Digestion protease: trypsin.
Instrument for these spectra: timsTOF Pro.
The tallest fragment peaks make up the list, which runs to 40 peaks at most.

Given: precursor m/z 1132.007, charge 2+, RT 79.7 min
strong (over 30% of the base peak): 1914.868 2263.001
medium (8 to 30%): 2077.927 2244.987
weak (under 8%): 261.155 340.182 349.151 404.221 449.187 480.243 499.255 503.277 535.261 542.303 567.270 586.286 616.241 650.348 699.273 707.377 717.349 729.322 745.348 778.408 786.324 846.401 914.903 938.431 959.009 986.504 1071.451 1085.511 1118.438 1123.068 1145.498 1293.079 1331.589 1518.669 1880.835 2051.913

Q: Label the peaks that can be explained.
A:
mz,ion
261.155,y3
349.151,b3
503.277,y5
650.348,y6
707.377,y7
745.348,b7
778.408,y8
846.401,b8
938.431,y9
1085.511,y10
1518.669,y14
1914.868,y18
2077.927,y19
2263.001,p

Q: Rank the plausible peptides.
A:
#1 NAYPGEITSNMFC[+57.0215]AGFIEGGK [secure, 99%]

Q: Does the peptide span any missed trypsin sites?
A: Missed cleavages: none.

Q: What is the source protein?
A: trypsin (LOC113116705, A0A6P6R6U8, Carassius auratus), residues 173 to 193.

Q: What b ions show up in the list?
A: b3, b7 and b8.

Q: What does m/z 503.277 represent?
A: m/z 503.277 corresponds to y5, i.e. the last 5 residues (IEGGK), charge 1+.